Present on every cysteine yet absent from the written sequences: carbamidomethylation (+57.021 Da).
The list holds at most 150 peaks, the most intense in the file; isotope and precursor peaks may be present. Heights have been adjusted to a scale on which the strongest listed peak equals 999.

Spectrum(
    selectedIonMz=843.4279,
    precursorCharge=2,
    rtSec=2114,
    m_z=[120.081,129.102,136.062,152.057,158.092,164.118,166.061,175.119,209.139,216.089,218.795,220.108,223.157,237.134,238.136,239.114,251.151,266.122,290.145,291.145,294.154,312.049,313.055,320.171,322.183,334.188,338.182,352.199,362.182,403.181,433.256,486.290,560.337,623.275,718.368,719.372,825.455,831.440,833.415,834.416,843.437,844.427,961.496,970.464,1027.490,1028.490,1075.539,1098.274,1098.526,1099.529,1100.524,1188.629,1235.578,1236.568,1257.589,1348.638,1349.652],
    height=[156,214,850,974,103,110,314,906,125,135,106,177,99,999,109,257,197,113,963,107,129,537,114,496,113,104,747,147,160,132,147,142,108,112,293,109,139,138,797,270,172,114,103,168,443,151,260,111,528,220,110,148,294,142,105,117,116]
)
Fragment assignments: 175.12 [y1], 290.15 [y2], 623.28 [y5], 833.42 [y7], 970.46 [y8], 1027.49 [y9], 1098.53 [y10], 1235.58 [y11], 237.13 [b2], 338.18 [b3], 158.09 [y1-NH3], 320.17 [b3-H2O], 433.26 [b4-H2O], 209.14 [a2], 223.16 [int LH-CO], 239.11 [int HT], 251.15 [int LH], 266.12 [int HAG], 334.19 [int HTL-H2O], 352.20 [int HTL], 403.18 [int HAGH], 120.08 [immonium F], 238.14 [b2 iso1], 834.42 [y7 iso1], 1028.49 [y9 iso1], 1099.53 [y10 iso1], 1100.52 [y10 iso2]
Putative IDs: {"VHTLHAGHPIAFDDR": "very strong"}
Elemental formula: C75H112N24O21
Precursor error: -1.3 ppm
Cleavages seen: 10 of 14
Source protein: Pseudouridine synthase (rluC, B4ETC1)
Protein positions: 245-259
Protein's organism: Proteus mirabilis
Measured neutral mass: 1684.841 Da

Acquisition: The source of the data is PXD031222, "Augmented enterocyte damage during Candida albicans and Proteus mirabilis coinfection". Species listed for the study: Candida albicans and Proteus mirabilis HI4320. Experimental condition: strain: HI4320; medium: KBM cell culture medium; treatment: none (unconditioned medium); time: 5 h. Proteins were subjected to digestion with trypsin. The instrument used was Q Exactive HF.